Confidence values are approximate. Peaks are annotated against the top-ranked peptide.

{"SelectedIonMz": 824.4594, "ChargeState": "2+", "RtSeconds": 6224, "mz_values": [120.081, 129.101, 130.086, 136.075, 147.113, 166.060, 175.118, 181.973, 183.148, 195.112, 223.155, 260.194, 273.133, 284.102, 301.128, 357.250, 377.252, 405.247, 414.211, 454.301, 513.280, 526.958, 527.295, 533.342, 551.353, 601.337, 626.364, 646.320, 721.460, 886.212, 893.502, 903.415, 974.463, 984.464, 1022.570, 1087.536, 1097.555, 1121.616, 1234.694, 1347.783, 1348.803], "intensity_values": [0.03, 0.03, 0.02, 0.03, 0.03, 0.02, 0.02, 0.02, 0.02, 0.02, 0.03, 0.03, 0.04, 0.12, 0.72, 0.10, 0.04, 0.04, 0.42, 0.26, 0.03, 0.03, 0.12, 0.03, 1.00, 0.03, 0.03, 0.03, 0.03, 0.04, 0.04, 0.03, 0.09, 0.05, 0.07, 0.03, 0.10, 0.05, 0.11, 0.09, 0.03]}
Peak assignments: 129.10 y1-H2O+ | 130.09 y1-NH3+ | 136.08 Imm-Y | 147.11 y1+ | 195.11 int(PP) | 260.19 y2+ | 273.13 a2+ | 301.13 b2+ | 357.25 y3+ | 405.25 int(IPPP) | 414.21 b3+ | 454.30 y4+ | 527.30 b4+ | 551.35 y5+ | 626.36 b5+ | 721.46 y7+ | 893.50 y9+ | 984.46 b9+ | 1097.56 b10+ | 1121.62 y11+ | 1234.69 y12+ | 1347.78 y13+
Best match: YHILVEGDGIPPPIK
ID confidence: 99%
Modifications: none; Theoretical neutral mass: 1646.9032 Da; Mass error: +0.6 ppm; Matched intensity: 82%; Cleavages seen: 12 of 14

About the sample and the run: The sample comes from Mus musculus. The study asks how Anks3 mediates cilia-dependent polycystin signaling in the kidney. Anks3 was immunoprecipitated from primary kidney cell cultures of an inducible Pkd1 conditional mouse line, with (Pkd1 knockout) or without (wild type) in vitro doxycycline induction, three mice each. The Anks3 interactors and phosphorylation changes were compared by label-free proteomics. The sample: strain: Pkd1 flox/flox; Pax8rtTA; TetOCre; material: primary kidney cell culture; extract: anti-Anks3 immunoprecipitate, 75 kDa gel band. The digestion used trypsin. Spectra from Q Exactive Plus.